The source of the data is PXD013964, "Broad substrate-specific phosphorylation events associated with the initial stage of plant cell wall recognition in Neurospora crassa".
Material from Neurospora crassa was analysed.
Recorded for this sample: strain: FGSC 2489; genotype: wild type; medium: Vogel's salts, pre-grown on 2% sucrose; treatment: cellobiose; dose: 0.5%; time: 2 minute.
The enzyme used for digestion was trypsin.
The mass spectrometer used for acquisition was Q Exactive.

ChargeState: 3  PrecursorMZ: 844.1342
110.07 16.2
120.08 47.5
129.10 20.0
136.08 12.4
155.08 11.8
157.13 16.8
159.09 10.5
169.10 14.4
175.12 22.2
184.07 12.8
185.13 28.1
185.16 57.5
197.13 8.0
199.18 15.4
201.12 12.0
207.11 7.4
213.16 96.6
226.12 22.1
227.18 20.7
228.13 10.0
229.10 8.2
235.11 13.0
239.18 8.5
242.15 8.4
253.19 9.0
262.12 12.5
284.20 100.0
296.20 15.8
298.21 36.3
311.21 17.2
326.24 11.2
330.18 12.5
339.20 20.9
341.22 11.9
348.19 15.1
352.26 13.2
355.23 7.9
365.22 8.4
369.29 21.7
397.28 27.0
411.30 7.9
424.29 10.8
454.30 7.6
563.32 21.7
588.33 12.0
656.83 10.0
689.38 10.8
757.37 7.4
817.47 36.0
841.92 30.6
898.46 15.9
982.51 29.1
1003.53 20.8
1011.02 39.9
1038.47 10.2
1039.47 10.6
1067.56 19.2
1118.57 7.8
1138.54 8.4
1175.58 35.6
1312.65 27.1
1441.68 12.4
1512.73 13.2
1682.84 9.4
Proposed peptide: VLALLGPAIGLAEHGDADKTGGLWR (near certain)
Molecular formula: C114H184N32O33
Bonds covered: 17 of 24
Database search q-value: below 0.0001
From protein: Oxysterol binding protein (NCU08578, Q7S021)
Location: 364-388
Taxon: Neurospora crassa
Neutral mass: 2529.381 Da
Annotation: [(175.12, "y1"), (588.33, "y5"), (689.38, "y6"), (817.47, "y7"), (1003.53, "y9"), (1118.57, "y10"), (1175.58, "y11"), (1312.65, "y12"), (656.83, "y12++"), (1441.68, "y13"), (1512.73, "y14"), (1682.84, "y16"), (841.92, "y16++"), (898.46, "y17++"), (982.51, "y19++"), (1011.02, "y20++"), (1067.56, "y21++"), (213.16, "b2"), (284.20, "b3"), (397.28, "b4"), (185.16, "a2"), (369.29, "a4"), (155.08, "internal-GP"), (157.13, "internal-LA-CO"), (169.10, "internal-PA"), (185.13, "internal-LA"), (199.18, "internal-LL-CO"), (226.12, "internal-GPA"), (227.18, "internal-LL"), (228.13, "internal-GGL"), (242.15, "internal-AIG"), (298.21, "internal-LAL"), (339.20, "internal-LGPA"), (355.23, "internal-ALLG"), (411.30, "internal-LALL"), (110.07, "Imm-H"), (159.09, "Imm-W")]